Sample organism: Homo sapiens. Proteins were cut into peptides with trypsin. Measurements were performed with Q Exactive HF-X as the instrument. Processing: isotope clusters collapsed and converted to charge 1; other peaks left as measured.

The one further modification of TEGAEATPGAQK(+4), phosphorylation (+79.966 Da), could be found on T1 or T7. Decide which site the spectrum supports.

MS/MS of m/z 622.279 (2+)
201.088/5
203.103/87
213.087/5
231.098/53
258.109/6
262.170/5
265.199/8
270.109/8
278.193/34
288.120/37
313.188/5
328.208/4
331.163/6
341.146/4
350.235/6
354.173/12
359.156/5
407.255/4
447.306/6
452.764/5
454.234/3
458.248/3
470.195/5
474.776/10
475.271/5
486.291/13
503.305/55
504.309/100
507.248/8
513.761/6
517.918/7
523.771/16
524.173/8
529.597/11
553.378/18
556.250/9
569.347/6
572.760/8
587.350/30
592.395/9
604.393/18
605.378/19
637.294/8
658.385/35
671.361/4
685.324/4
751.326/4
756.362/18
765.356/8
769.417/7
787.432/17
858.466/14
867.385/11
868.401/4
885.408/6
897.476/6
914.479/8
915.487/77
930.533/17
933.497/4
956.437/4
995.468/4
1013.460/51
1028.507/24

The modification resides on T7; written in full, TEGAEAT(ph)PGAQK(+4). A fit to b_2 at 231.098, b_3 at 288.120 and y_10 at 1013.460 is obtained with T7 and not with T1.

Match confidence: high
Fragment assignments: 504.309 [y_5], 203.103 [a_2], 915.487 [y_10-H3PO4], 231.098 [b_2], 1013.460 [y_10], 288.120 [b_3], 658.385 [y_7-H3PO4], 587.350 [y_6-H3PO4], 756.362 [y_7], 787.432 [y_8-H3PO4], 858.466 [y_9-H3PO4], 867.385 [b_10-H3PO4], 270.109 [b_3-H2O], 331.163 [a_4], 258.109 [internal-EGA], 350.235 [y_3], 885.408 [y_8], 359.156 [b_4], 201.088 [internal-AE], 262.170 [y_2-NH3], 470.195 [b_5-H2O], 213.087 [b_2-H2O], 341.146 [b_4-H2O], 685.324 [y_6], 956.437 [y_9], 407.255 [y_4], 458.248 [y_10-H3PO4 2+]